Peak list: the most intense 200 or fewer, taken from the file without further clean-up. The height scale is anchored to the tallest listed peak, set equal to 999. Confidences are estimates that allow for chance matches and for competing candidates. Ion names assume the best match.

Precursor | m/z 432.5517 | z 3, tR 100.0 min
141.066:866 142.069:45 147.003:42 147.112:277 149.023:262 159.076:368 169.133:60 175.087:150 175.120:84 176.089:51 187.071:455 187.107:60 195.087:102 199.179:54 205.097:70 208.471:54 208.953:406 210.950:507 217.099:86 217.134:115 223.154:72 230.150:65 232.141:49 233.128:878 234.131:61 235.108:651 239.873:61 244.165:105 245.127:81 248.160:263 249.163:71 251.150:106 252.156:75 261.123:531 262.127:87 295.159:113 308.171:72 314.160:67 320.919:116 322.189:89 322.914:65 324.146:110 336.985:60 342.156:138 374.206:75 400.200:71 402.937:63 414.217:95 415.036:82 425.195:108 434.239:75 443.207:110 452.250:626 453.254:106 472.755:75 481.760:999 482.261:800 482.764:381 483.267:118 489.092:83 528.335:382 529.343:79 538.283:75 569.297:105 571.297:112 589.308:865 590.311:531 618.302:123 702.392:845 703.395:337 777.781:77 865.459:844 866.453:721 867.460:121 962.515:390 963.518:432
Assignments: 147.112 y1, 248.160 y2, 452.250 y4, 589.308 y5, 295.159 y5(2+), 702.392 y6, 865.459 y7, 962.515 y8, 481.760 y8(2+), 187.071 b2, 230.150 y2-H2O, 434.239 y4-H2O, 571.297 y5-H2O, 472.755 y8-H2O(2+), 159.076 a2, 195.087 internal HG, 205.097 internal GF, 217.134 internal FP-CO, 223.154 internal LH-CO, 233.128 internal PY-CO, 245.127 internal FP, 251.150 internal LH, 261.123 internal PY, 308.171 internal LHG, 342.156 internal HGF, 374.206 internal PYL, 414.217 internal YLH, 443.207 internal HGFT, 234.131 internal PY-CO iso1, 249.163 y2 iso1, 262.127 internal PY iso1, 453.254 y4 iso1, 482.261 y8(2+) iso1, 482.764 y8(2+) iso2, 483.267 y8(2+) iso3, 590.311 y5 iso1, 703.395 y6 iso1, 963.518 y8 iso1
First choice: ADFPYLHGFTK, probability 99%
PTMs: none | Formula: C63H86N14O16 | Calculated monoisotopic mass: 1294.6346 Da | Mass error: -1.0 ppm | Intensity explained: 65% | Bonds covered: 8 of 10 | Protein: Methyltransferase (Bd1029, Q6MP37) | Position in protein: 2-12 | Taxon: Bdellovibrio bacteriovorus | Measured neutral mass: 1294.633 Da

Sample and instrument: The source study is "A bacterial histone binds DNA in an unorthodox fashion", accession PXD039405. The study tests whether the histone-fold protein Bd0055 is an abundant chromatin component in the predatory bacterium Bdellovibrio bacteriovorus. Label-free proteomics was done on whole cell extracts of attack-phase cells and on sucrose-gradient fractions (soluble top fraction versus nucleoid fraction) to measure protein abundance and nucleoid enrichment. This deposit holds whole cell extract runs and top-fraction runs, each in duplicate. Experimental condition: organism: Bdellovibrio bacteriovorus; material: cells; extract: whole cell extract; method: Q Exactive, HCD, 120 min gradient. enzyme=trypsin. Fragmentation was done with HCD.